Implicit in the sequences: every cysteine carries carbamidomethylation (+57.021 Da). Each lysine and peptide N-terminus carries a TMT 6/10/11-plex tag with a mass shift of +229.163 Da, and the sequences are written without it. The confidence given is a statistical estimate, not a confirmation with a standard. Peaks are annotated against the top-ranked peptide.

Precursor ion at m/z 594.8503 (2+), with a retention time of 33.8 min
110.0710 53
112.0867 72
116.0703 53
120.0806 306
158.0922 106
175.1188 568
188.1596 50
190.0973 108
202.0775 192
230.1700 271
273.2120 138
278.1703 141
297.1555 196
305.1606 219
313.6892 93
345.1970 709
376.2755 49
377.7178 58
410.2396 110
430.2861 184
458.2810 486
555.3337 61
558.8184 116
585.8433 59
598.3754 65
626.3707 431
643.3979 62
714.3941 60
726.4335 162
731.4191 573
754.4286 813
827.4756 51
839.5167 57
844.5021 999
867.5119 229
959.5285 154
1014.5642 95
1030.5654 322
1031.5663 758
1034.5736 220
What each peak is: 175.1188 -> y1 +R; 731.4191 -> y6; 844.5021 -> y7 +L; 345.1970 -> b1 +D; 458.2810 -> b2 +L; 555.3337 -> b3 +P; 626.3707 -> b4 +A; 754.4286 -> b5 +Q; 867.5119 -> b6 +L; 158.0922 -> y1-17; 305.1606 -> y2-17; 714.3941 -> y6-17; 827.4756 -> y7-17; 430.2861 -> a2; 598.3754 -> a4; 726.4335 -> a5; 839.5167 -> a6; 585.8433 -> prec-18^2; 297.1555 -> internal PAQ; 410.2396 -> internal LPAQ; 112.0867 -> immonium R-17; 120.0806 -> immonium F; 230.1700 -> tag ion
Best match: DLPAQLFR 50% / DLPAQIFR 50%
The sequence fits with Ile and with Leu.
Neutral mass: 1187.686 Da

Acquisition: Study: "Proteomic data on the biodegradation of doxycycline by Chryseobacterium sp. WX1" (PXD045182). Sample source (organism): Chryseobacterium sp. P567. Cells lysed in 8 M urea/1% SDS with sonication, BCA quantified, reduced, alkylated, digested; peptides TMT-labelled, pooled, fractionated by high-pH C18 UPLC; fractions analysed on Orbitrap Exploris 480. Experimental condition: strain: WX1; material: cells; time: 24 h; medium: doxycycline degradation medium. Protein cleavage by trypsin. The mass spectrometer used was Orbitrap Exploris 480, with HCD as the fragmentation method.